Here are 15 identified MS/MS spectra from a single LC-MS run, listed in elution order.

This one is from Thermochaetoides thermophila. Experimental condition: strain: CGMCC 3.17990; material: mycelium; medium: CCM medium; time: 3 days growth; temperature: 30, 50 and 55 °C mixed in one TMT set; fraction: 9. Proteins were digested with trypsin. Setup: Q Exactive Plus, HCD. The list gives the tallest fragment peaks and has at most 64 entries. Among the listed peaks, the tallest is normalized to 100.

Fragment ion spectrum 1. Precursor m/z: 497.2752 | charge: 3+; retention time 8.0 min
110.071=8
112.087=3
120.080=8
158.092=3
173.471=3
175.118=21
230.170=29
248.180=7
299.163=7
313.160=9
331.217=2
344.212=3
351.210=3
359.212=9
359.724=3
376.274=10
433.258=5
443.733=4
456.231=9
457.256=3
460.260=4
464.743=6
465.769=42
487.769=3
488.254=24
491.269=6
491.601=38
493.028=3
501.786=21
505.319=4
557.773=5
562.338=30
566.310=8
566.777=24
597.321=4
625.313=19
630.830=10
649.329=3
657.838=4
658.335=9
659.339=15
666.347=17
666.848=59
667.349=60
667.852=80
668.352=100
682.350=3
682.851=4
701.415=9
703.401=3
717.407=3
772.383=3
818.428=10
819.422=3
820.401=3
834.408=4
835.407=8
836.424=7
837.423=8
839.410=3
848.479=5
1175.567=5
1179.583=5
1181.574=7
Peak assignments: 110.071 (immonium H), 112.087 (immonium R-NH3), 120.080 (immonium F), 230.170 (intact tag), 313.160 (b3^2), 331.217 (a1), 351.210 (y4-NH3^2), 359.212 (b1), 359.724 (y4^2), 376.274 (y1), 433.258 (y5^2), 456.231 (b5-NH3^2), 460.260 (a2), 464.743 (b5^2), 488.254 (b2), 491.269 (precursor-H2O^3), 491.601 (precursor-NH3^3), 501.786 (y6^2), 505.319 (y2), 557.773 (b7^2), 562.338 (y3), 566.310 (y7^2), 597.321 (a3), 625.313 (b3), 701.415 (y4-NH3), 772.383 (b4), 848.479 (y5-NH3)
First choice: (+229.16)-EEHFRGEK(+229.16) (near certain, 99%)
Formula: C60[13C]8H106N16[15N]2O19; Calculated monoisotopic mass: 1488.8091 Da

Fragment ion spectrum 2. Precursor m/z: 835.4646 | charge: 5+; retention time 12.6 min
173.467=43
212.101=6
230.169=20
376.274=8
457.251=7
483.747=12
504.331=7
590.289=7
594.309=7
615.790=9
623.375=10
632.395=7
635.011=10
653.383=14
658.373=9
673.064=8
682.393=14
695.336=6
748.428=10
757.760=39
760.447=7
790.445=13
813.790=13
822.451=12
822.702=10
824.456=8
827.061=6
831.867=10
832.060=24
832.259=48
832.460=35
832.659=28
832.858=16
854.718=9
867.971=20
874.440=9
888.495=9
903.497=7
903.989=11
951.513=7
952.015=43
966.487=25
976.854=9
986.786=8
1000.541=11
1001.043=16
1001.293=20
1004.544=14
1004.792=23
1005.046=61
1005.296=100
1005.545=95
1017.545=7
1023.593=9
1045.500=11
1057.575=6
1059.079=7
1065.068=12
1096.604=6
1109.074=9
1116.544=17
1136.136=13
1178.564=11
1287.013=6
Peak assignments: 230.169 (intact tag), 376.274 (y1), 504.331 (y2), 623.375 (b7^2), 632.395 (y3), 635.011 (y13^3), 653.383 (b11^3), 682.393 (b12^3), 757.760 (b14^3), 760.447 (y4), 813.790 (b16^3), 824.456 (y10^2), 831.867 (precursor-H2O^5), 832.060 (precursor-NH3^5), 832.259 (precursor-NH3^5 M+1), 832.460 (precursor-NH3^5 M+2), 832.659 (precursor-NH3^5 M+3), 867.971 (y11^2), 888.495 (b6), 903.497 (y12^2), 952.015 (y13^2), 976.854 (y20^3), 1000.541 (y6-NH3), 1017.545 (y6), 1065.068 (y15^2), 1136.136 (b14^2)
First choice: (+229.16)-TEVTVEK(+229.16)PK(+229.16)EESPEPASGSEK(+229.16)EQQQQK(+229.16) (near certain, 99%)
Formula: C166[13C]20H307N40[15N]5O61; Calculated monoisotopic mass: 4172.2827 Da

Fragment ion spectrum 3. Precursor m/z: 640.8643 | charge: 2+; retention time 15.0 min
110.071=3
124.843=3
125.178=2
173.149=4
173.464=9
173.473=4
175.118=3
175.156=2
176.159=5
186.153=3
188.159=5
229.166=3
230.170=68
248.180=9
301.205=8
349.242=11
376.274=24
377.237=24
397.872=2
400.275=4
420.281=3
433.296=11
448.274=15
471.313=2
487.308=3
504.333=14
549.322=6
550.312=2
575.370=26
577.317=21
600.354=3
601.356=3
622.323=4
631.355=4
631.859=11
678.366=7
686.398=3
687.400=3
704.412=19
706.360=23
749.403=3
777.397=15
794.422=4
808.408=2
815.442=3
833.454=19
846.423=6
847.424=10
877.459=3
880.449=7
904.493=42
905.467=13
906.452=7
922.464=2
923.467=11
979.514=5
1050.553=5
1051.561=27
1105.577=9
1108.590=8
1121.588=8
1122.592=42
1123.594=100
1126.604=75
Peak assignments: 230.170 (intact tag), 349.242 (a1), 376.274 (y1), 377.237 (b1), 420.281 (a2), 448.274 (b2), 487.308 (y2-NH3), 504.333 (y2), 549.322 (a3), 575.370 (y3), 577.317 (b3), 631.859 (precursor-H2O^2), 678.366 (a4), 686.398 (y4-H2O), 704.412 (y4), 706.360 (b4), 749.403 (a5), 777.397 (b5), 815.442 (y5-H2O), 833.454 (y5), 904.493 (y6)
First choice: (+229.16)-FAEEAQK(+229.16) (near certain, 99%)
Formula: C52[13C]8H95N11[15N]2O17; Calculated monoisotopic mass: 1279.7178 Da

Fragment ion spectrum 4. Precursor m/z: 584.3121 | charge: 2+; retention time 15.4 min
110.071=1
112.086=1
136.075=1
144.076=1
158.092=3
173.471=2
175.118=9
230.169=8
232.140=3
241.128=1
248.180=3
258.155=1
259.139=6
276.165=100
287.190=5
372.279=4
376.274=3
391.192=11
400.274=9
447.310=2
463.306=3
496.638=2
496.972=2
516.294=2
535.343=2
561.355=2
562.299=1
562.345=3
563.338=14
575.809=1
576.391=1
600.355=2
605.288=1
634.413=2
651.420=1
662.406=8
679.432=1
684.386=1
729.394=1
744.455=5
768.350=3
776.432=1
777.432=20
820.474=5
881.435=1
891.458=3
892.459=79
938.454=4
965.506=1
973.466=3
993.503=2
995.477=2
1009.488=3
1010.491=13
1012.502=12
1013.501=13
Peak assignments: 112.086 (immonium R-NH3), 136.075 (immonium Y), 158.092 (y1-NH3), 175.118 (y1), 230.169 (intact tag), 258.155 (y2-H2O), 259.139 (y2-NH3), 276.165 (y2), 287.190 (b1), 372.279 (a2), 391.192 (y3), 400.274 (b2), 535.343 (a3), 563.338 (b3), 605.288 (y5), 634.413 (a4), 662.406 (b4), 768.350 (y6), 777.432 (b5), 881.435 (y7), 892.459 (b6), 965.506 (a7), 993.503 (b7)
First choice: (+229.16)-GLYVDDTR (near certain, 99%)
Formula: C48[13C]4H83N12[15N]O17; Calculated monoisotopic mass: 1166.6134 Da

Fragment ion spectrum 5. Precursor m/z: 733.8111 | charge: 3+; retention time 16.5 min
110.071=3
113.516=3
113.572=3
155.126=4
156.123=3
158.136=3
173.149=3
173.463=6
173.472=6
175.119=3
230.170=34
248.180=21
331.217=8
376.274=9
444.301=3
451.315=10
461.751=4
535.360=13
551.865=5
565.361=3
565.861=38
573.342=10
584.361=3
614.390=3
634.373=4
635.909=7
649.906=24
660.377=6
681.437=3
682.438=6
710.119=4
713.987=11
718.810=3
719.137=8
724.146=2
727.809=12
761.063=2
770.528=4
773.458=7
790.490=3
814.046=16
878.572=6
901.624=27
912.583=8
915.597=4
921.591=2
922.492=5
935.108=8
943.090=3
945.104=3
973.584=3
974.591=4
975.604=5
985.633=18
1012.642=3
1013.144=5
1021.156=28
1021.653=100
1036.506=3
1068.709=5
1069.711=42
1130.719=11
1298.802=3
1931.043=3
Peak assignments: 230.170 (intact tag), 331.217 (b1), 376.274 (y1), 444.301 (b2), 451.315 (y4^2), 535.360 (y6^2), 565.861 (b6^2), 573.342 (b3), 614.390 (b7^2), 649.906 (b8^2), 660.377 (b4), 713.987 (y7^2), 727.809 (precursor-H2O^3), 770.528 (y8^2), 773.458 (b5), 814.046 (y9^2), 878.572 (y10^2), 901.624 (y4), 912.583 (b11^2), 935.108 (y11^2), 1069.711 (y6), 1130.719 (b6), 1298.802 (b8)
First choice: (+229.16)-TLESLK(+229.16)PAPAK(+229.16)K(+229.16) (near certain, 99%)
Formula: C90[13C]16H183N19[15N]4O25; Calculated monoisotopic mass: 2198.4174 Da

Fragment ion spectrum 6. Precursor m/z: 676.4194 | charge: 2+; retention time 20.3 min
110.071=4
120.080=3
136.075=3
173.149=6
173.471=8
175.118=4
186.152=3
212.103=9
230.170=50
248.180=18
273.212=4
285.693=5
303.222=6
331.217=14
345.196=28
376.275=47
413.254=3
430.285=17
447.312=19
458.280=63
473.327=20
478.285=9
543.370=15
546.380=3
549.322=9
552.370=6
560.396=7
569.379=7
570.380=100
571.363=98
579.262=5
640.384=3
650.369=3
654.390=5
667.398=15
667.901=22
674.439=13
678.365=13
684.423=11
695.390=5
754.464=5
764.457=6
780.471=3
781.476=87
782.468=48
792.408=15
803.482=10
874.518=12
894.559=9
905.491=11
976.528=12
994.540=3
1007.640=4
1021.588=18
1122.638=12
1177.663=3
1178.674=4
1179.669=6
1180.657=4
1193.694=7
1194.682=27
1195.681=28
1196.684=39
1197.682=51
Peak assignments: 212.103 (internal PN), 230.170 (intact tag), 345.196 (b1), 376.275 (y1), 430.285 (a2), 458.280 (b2), 473.327 (y2), 543.370 (a3), 552.370 (y3-H2O), 570.380 (y3), 571.363 (b3), 667.398 (y4-NH3), 667.901 (precursor-NH3^2), 684.423 (y4), 781.476 (y5), 894.559 (y6), 1007.640 (y7)
First choice: (+229.16)-DLLPNPPK(+229.16) (near certain, 99%)
Formula: C57[13C]8H108N12[15N]2O16; Calculated monoisotopic mass: 1350.8277 Da

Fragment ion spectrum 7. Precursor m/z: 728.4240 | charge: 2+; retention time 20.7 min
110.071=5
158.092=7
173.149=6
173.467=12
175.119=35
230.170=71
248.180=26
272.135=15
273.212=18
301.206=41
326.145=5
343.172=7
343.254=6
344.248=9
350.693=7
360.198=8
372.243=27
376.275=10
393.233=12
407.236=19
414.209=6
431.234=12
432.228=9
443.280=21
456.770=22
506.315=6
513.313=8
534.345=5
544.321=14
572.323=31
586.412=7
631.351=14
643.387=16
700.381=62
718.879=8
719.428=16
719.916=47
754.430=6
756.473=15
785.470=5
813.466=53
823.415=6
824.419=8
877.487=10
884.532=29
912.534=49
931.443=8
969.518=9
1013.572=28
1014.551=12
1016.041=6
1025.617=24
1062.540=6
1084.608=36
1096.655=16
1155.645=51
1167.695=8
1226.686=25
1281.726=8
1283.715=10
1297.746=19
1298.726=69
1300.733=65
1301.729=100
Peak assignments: 158.092 (y1-NH3), 175.119 (y1), 230.170 (intact tag), 272.135 (y2-NH3), 273.212 (a1), 301.206 (b1), 343.172 (y3-NH3), 344.248 (a2), 360.198 (y3), 372.243 (b2), 414.209 (y4-NH3), 431.234 (y4), 443.280 (b3), 544.321 (y5), 572.323 (b4), 643.387 (y6), 700.381 (b5), 719.916 (precursor-NH3^2), 756.473 (y7), 785.470 (a6), 813.466 (b6), 884.532 (y8), 912.534 (b7), 1013.572 (y9), 1025.617 (b8), 1084.608 (y10), 1096.655 (b9), 1155.645 (y11), 1167.695 (b10), 1281.726 (b11)
First choice: (+229.16)-AAAEQIVLAANR (near certain, 99%)
Formula: C60[13C]4H111N18[15N]O19; Calculated monoisotopic mass: 1454.8408 Da

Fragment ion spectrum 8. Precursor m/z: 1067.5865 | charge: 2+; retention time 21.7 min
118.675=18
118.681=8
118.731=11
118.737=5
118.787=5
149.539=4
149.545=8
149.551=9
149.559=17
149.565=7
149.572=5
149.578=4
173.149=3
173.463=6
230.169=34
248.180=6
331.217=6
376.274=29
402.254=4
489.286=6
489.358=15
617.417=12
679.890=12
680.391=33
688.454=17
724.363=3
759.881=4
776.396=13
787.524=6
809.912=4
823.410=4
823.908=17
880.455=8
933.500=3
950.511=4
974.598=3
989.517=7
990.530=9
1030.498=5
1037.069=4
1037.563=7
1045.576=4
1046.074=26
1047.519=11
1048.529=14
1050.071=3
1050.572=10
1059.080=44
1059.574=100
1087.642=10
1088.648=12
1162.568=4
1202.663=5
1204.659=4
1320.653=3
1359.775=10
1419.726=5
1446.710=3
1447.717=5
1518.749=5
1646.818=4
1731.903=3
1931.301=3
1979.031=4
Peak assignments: 230.169 (intact tag), 331.217 (b1), 376.274 (y1), 402.254 (b2), 489.286 (b3), 489.358 (y2), 617.417 (y3), 679.890 (y9^2), 688.454 (y4), 776.396 (b6), 787.524 (y5), 823.410 (b13^2), 1030.498 (b8-NH3), 1047.519 (b8), 1048.529 (b8 M+1), 1059.080 (precursor-NH3^2), 1059.574 (precursor-NH3^2 M+1), 1087.642 (y7), 1088.648 (y7 M+1), 1202.663 (y8), 1446.710 (b11), 1447.717 (b11 M+1)
First choice: (+229.16)-TASTADRDNWVAQLK(+229.16) (near certain, 99%)
Formula: C87[13C]8H154N24[15N]2O29; Calculated monoisotopic mass: 2133.1584 Da

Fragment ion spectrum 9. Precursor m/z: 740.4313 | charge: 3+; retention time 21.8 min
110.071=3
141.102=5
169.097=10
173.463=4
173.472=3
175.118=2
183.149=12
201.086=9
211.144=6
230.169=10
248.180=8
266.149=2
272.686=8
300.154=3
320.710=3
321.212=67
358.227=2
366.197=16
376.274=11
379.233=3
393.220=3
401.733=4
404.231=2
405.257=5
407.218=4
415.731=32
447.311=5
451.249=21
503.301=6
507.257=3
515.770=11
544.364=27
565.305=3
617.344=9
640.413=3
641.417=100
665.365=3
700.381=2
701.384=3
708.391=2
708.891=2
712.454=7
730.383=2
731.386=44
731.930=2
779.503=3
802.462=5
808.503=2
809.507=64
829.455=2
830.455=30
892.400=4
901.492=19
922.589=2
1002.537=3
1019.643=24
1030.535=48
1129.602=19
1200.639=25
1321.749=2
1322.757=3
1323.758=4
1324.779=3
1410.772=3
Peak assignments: 141.102 (internal AP-CO), 169.097 (internal AP), 183.149 (internal PI-CO), 201.086 (internal AE), 211.144 (internal PI), 230.169 (intact tag), 266.149 (internal PAP), 272.686 (y3^2), 300.154 (internal VAE), 321.212 (y4^2), 376.274 (y1), 379.233 (internal APIP), 404.231 (b2), 405.257 (y6^2), 447.311 (y2), 503.301 (b3), 544.364 (y3), 617.344 (b4), 641.417 (y4), 712.454 (y5), 731.386 (b5), 802.462 (a6), 809.507 (y6), 830.455 (b6), 901.492 (b7), 922.589 (y7), 1002.537 (a8), 1019.643 (y8), 1030.535 (b8), 1129.602 (b9), 1200.639 (b10), 1410.772 (b12)
First choice: (+229.16)-SSVNNVAEVAPIPAPPAK(+229.16) (near certain, 99%)
Formula: C94[13C]8H169N23[15N]2O29; Calculated monoisotopic mass: 2218.2727 Da

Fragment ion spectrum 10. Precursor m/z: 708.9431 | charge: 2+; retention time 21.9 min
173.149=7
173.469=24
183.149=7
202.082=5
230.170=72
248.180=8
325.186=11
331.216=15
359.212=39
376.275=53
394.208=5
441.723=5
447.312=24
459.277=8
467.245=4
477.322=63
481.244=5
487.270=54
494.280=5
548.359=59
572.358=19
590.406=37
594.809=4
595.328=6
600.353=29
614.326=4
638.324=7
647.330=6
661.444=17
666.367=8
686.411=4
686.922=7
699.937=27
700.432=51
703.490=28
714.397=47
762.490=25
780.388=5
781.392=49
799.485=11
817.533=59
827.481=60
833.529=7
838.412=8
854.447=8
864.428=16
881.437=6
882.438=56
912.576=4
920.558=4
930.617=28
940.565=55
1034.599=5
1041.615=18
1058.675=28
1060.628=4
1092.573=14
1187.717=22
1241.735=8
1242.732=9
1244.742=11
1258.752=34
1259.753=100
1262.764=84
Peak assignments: 230.170 (intact tag), 331.216 (a1), 359.212 (b1), 376.275 (y1), 459.277 (a2), 477.322 (y2), 487.270 (b2), 572.358 (a3), 590.406 (y3), 600.353 (b3), 699.937 (precursor-H2O^2), 700.432 (precursor-NH3^2), 703.490 (y4), 714.397 (b4), 799.485 (a5), 817.533 (y5), 827.481 (b5), 912.576 (a6), 930.617 (y6), 940.565 (b6), 1041.615 (b7), 1058.675 (y7)
First choice: (+229.16)-EQINLITK(+229.16) (near certain, 99%)
Formula: C58[13C]8H115N13[15N]2O18; Calculated monoisotopic mass: 1415.8754 Da

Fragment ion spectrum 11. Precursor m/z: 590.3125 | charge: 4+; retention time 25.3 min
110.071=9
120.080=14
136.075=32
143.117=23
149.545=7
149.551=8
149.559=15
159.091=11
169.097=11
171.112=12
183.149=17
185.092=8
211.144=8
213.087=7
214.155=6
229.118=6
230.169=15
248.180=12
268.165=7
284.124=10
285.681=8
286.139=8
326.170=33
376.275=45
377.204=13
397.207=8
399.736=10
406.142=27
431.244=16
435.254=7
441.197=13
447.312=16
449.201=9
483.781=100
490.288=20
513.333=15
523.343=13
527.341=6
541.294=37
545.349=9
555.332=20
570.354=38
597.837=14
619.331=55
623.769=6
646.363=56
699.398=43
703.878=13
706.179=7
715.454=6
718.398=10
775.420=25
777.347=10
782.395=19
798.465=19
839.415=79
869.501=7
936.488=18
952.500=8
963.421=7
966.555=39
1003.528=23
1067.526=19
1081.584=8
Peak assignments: 110.071 (immonium H), 136.075 (immonium Y), 143.117 (internal GL-CO), 169.097 (internal PA), 171.112 (internal GL), 183.149 (internal PL-CO), 185.092 (internal DP-CO), 211.144 (internal PL), 213.087 (internal DP), 229.118 (internal LD), 230.169 (intact tag), 268.165 (internal PAV), 284.124 (internal DPA), 285.681 (y3^2), 286.139 (internal GLD), 326.170 (internal LDP), 376.275 (y1), 377.204 (b1), 397.207 (internal LDPA), 399.736 (y5^2), 431.244 (y10^3), 435.254 (y6^2), 441.197 (internal DPLD), 449.201 (internal YGLD), 483.781 (y7^2), 490.288 (b2), 513.333 (y2), 541.294 (y8^2), 555.332 (b3-CH4SO), 570.354 (y3), 597.837 (y9^2), 619.331 (b3), 646.363 (y10^2), 699.398 (y4), 703.878 (y11^2), 718.398 (b4-CH4SO), 775.420 (b5-CH4SO), 782.395 (b4), 798.465 (y5), 839.415 (b5), 869.501 (y6), 952.500 (b6), 966.555 (y7), 1003.528 (b7-CH4SO), 1067.526 (b7), 1081.584 (y8)
First choice: (+229.16)-M(+15.99)IEYGLDPLDPAVEGHK(+229.16) (near certain, 99%)
Formula: C100[13C]8H170N22[15N]2O32S; Calculated monoisotopic mass: 2357.2343 Da

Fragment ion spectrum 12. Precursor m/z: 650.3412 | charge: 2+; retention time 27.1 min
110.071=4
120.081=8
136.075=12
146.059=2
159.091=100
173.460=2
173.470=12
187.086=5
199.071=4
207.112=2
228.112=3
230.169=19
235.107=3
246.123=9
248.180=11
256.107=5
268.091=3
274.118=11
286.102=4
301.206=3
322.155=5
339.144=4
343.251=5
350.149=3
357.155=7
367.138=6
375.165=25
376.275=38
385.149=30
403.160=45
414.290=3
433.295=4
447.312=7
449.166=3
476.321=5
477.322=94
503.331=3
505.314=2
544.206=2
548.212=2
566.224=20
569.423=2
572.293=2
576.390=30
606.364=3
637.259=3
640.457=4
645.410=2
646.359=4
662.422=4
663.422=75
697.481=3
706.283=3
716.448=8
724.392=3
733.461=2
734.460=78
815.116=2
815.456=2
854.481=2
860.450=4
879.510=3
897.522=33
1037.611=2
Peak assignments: 136.075 (immonium Y), 159.091 (immonium W), 199.071 (b2-H2O), 207.112 (internal YA-CO), 230.169 (intact tag), 235.107 (internal YA), 246.123 (internal SW-CO), 256.107 (internal SW-H2O), 274.118 (internal SW), 322.155 (internal WY-CO), 350.149 (internal WY), 375.165 (a3), 376.275 (y1), 385.149 (b3-H2O), 403.160 (b3), 477.322 (y2), 548.212 (b4-H2O), 566.224 (b4), 576.390 (y3), 637.259 (b5), 645.410 (y4-H2O), 663.422 (y4), 706.283 (b6-H2O), 716.448 (y5-H2O), 734.460 (y5), 879.510 (y6-H2O), 897.522 (y6)
First choice: (+42.01)-SSWYASVTK(+229.16) (near certain, 99%)
Formula: C57[13C]4H91N12[15N]O18; Calculated monoisotopic mass: 1298.6710 Da

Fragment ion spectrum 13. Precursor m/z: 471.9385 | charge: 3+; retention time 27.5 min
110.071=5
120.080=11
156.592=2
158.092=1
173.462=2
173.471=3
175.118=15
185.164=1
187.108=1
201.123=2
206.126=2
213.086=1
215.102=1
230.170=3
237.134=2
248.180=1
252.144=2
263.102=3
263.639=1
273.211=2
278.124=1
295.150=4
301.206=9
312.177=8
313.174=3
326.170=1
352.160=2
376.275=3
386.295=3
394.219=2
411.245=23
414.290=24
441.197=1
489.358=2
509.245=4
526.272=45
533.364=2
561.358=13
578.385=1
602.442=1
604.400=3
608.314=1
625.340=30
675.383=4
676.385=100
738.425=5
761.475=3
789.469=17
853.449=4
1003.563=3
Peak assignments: 110.071 (immonium H), 120.080 (immonium F), 156.592 (y2^2), 158.092 (y1-NH3), 175.118 (y1), 187.108 (internal VD-CO), 206.126 (y3^2), 215.102 (internal VD), 230.170 (intact tag), 237.134 (internal VH), 263.102 (internal FD), 263.639 (y4^2), 273.211 (a1), 295.150 (y2-NH3), 301.206 (b1), 312.177 (y2), 313.174 (y5^2), 352.160 (internal DVH), 386.295 (a2), 394.219 (y3-NH3), 411.245 (y3), 414.290 (b2), 509.245 (y4-NH3), 526.272 (y4), 533.364 (a3), 561.358 (b3), 608.314 (y5-NH3), 625.340 (y5), 676.385 (b4), 738.425 (y6), 761.475 (a5), 789.469 (b5), 853.449 (y7), 1003.563 (b7)
First choice: (+229.16)-ALFDIVDVHR (near certain, 99%)
Formula: C62[13C]4H105N16[15N]O17; Calculated monoisotopic mass: 1412.7979 Da

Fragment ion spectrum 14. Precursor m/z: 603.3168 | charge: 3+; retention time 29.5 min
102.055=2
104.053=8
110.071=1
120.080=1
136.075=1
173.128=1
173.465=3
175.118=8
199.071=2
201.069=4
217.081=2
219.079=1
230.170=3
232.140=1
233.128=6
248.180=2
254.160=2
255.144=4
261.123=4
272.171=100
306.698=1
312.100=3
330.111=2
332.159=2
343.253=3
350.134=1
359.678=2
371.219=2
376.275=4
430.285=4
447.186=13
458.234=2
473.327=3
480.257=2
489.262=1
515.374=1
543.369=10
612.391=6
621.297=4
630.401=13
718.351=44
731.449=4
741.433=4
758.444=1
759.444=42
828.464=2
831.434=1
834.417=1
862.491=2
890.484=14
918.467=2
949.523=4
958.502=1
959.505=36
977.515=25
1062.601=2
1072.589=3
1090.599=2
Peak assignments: 102.055 (immonium E), 104.053 (immonium M), 136.075 (immonium Y), 175.118 (y1), 199.071 (internal SE-H2O), 201.069 (internal MS-H2O), 217.081 (internal SE), 219.079 (internal MS), 230.170 (intact tag), 233.128 (internal PY-CO), 254.160 (y2-H2O), 255.144 (y2-NH3), 261.123 (internal PY), 272.171 (y2), 332.159 (internal PYA), 343.253 (b1), 350.134 (internal YAD), 359.678 (y6^2), 430.285 (b2), 447.186 (internal PYAD), 458.234 (y4), 515.374 (a3), 543.369 (b3), 612.391 (b4-H2O), 621.297 (y5), 630.401 (b4), 718.351 (y6), 731.449 (a5), 741.433 (b5-H2O), 759.444 (b5), 831.434 (y7), 862.491 (a6), 890.484 (b6), 918.467 (y8), 949.523 (a7), 959.505 (b7-H2O), 977.515 (b7), 1062.601 (a8), 1072.589 (b8-H2O), 1090.599 (b8)
First choice: (+229.16)-LSLSEMSIPYADPR (near certain, 99%)
Formula: C77[13C]4H131N18[15N]O25S; Calculated monoisotopic mass: 1806.9389 Da

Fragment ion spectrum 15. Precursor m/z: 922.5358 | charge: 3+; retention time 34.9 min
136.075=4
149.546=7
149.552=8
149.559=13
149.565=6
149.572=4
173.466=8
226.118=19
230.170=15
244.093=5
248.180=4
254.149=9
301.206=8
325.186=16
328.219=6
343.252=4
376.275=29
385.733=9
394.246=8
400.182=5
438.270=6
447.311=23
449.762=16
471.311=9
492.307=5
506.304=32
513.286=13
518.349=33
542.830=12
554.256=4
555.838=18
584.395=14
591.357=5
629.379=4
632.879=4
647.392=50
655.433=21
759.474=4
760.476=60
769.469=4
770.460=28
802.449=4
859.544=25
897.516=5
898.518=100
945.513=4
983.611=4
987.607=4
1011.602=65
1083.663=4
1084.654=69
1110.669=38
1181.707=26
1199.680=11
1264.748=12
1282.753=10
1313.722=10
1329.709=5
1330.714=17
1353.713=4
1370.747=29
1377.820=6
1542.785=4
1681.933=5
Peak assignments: 226.118 (internal PQ), 230.170 (intact tag), 244.093 (internal DQ), 325.186 (internal PQV), 343.252 (b1), 376.275 (y1), 400.182 (internal LGND), 438.270 (internal PQVI), 447.311 (y2), 471.311 (b2), 518.349 (y3), 542.830 (y8^2), 584.395 (b3), 629.379 (y4-H2O), 647.392 (y4), 655.433 (b4), 760.476 (y5), 770.460 (b5), 859.544 (y6), 898.518 (b6), 983.611 (a7), 987.607 (y7), 1011.602 (b7), 1084.654 (y8), 1110.669 (b8), 1181.707 (b9), 1199.680 (y9), 1264.748 (b10-H2O), 1282.753 (b10), 1313.722 (y10), 1353.713 (y11-NH3), 1370.747 (y11), 1377.820 (b11-H2O), 1681.933 (b14)
First choice: (+229.16)-LQLADQIVATLGNDPQVIEAAK(+229.16) (very likely, 90%)
Formula: C117[13C]8H211N29[15N]2O38; Calculated monoisotopic mass: 2764.5740 Da